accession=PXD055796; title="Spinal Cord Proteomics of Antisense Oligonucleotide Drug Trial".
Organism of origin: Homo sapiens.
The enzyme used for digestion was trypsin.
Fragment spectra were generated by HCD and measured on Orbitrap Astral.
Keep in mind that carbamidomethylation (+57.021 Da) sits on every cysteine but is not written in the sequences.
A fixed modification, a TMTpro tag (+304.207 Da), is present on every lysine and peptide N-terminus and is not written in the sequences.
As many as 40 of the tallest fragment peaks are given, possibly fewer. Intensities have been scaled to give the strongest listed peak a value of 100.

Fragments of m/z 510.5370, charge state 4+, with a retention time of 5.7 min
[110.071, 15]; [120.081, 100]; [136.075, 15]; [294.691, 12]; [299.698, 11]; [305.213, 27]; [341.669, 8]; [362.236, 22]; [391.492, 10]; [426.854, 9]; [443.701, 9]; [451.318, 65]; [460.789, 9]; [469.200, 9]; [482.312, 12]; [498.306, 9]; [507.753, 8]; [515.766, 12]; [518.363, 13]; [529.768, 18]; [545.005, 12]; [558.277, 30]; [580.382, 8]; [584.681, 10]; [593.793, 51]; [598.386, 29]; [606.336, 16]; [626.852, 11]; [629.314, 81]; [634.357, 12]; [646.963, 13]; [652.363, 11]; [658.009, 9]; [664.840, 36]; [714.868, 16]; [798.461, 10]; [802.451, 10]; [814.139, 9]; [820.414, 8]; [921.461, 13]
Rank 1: MAPSETHGAAAIFK 99%
Modifications: only the fixed ones
Formula: C79[13C]14H149N19[15N]4O25S
Monoisotopic mass: 2038.1167 Da
Intensity explained: 63%
Source protein: Myoferlin (MYOF, Q9NZM1)
Protein's organism: Homo sapiens
Precursor neutral mass: 2038.119 Da
Order taken from the database: A2-E5
Identified fragments:
110.071 imm. H
120.081 imm. F
299.698 y2²⁺
305.213 cleaved tag
451.318 y1
529.768 b7²⁺
558.277 b8²⁺
593.793 b9²⁺
598.386 y2
629.314 b10²⁺
664.840 b11²⁺
802.451 y13²⁺
820.414 b5
921.461 b6